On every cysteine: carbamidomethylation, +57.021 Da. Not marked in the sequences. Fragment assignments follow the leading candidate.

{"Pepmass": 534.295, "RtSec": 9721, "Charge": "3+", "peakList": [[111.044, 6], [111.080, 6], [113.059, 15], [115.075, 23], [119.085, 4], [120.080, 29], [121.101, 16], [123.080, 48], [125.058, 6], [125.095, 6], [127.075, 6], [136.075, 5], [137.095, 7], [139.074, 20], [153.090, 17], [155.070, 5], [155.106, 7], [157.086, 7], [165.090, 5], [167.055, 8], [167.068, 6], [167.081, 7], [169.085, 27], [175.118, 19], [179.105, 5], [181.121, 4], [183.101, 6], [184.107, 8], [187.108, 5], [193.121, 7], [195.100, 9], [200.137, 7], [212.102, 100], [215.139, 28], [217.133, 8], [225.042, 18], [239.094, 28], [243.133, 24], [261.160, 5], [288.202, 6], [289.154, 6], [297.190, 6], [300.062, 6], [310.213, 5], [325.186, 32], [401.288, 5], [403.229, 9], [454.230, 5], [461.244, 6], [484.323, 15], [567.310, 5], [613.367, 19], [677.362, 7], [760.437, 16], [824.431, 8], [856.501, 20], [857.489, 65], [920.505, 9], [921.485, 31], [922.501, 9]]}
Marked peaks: y1 +R at 175.118; y2 +L at 288.202; y3 +L at 401.288; y5 +Q[Deamidated]M[Oxidation] at 677.362; y6 +F at 824.431; y7 +P at 921.485; y7++ at 461.244; b2 +EL at 243.133; b5 +IPN at 567.310; y4-CH4SO at 484.323; y5-CH4SO at 613.367; y6-CH4SO at 760.437; y7-CH4SO at 857.489; a2 at 215.139; IPN internal at 325.186; F immonium at 120.080
Likeliest peptide: ELIPNIPFQ[Deamidated]M[Oxidation]LLR [high, 98%]
Modifications: deamidation on Q9 and oxidation on M10; Formula: C74H121N17O20S; Theoretical neutral mass: 1599.8695 Da; Bond coverage: 8 of 12; Observed mass: 1599.863 Da; Residues the ladder does not order: E1-L2, I3-N5, Q9-M10

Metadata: The biological material was derived from Mus musculus. The sample was digested using trypsin. The fragmentation method was HCD, and the measurements were made on Q Exactive.